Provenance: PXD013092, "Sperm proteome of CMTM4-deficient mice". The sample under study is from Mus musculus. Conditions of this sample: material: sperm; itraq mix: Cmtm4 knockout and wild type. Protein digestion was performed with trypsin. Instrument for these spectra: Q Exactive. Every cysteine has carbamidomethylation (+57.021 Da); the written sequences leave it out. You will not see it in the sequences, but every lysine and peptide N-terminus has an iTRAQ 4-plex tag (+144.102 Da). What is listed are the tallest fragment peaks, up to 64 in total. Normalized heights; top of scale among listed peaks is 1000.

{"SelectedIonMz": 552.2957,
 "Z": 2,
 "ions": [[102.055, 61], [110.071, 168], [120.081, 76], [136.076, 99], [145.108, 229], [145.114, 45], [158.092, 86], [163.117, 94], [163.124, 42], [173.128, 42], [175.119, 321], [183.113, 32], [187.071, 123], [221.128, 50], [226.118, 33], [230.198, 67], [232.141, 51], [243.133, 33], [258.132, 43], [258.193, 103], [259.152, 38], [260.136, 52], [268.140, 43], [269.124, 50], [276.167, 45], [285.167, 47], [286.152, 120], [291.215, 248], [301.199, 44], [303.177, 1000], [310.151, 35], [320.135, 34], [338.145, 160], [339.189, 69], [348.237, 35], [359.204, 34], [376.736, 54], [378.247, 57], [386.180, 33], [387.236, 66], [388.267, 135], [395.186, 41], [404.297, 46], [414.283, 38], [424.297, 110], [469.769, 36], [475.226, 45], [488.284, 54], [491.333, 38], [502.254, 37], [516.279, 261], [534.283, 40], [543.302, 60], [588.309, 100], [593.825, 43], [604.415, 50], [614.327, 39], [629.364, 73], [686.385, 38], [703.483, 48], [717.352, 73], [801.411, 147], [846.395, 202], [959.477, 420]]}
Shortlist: {"LEELGDQR": "confident, 99%"}
Precursor error: +2.5 ppm | Intensity explained: 50% | Bond coverage: 7 of 7 | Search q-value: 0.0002 | Protein: Inositol 1,4,5-trisphosphate-gated calcium channel ITPR1 (Itpr1, P11881) | Neutral mass: 1102.577 Da | Stretches of unproven order: none
Assigned peaks:
- immonium E, 102.055
- whole tag, 145.108
- y1-NH3, 158.092
- y1, 175.119
- a1, 230.198
- internal EL, 243.133
- b1, 258.193
- y2-H2O, 285.167
- y2-NH3, 286.152
- y2, 303.177
- b2, 387.236
- y4, 475.226
- a3, 488.284
- b3, 516.279
- y5, 588.309
- b4, 629.364
- b5, 686.385
- y6, 717.352
- b6, 801.411
- y7, 846.395